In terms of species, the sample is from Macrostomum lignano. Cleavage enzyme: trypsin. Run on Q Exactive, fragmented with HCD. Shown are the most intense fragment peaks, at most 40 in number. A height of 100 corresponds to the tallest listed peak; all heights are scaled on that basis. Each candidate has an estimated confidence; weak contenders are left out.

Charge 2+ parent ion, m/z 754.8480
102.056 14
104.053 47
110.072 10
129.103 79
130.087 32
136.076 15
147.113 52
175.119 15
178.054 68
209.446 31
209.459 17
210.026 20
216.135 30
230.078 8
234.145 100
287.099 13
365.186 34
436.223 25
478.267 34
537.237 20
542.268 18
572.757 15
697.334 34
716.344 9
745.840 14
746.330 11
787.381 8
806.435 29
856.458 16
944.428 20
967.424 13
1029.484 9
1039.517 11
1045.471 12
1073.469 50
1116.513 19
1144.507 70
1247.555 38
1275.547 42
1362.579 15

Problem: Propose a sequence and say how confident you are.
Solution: DNGVRPSSMEAMSK
Assignment confidence: 99%
Not ruled out: -

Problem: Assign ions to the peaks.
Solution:
102.056,imm E
104.053,imm M
129.103,y1-H2O
130.087,y1-NH3
147.113,y1
216.135,y2-H2O
230.078,b2
234.145,y2
287.099,b3
365.186,y3
436.223,y4
537.237,b10 2+
542.268,b5
572.757,b11 2+
697.334,y13 2+
745.840,prec-H2O 2+
746.330,prec-NH3 2+
944.428,b9
967.424,y9
1045.471,a10
1073.469,b10
1116.513,a11
1144.507,b11
1247.555,a12
1275.547,b12
1362.579,b13

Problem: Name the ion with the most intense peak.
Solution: m/z 234.145 is y2: the last 2 residues (SK), charge 1+.

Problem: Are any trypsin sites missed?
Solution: None were missed.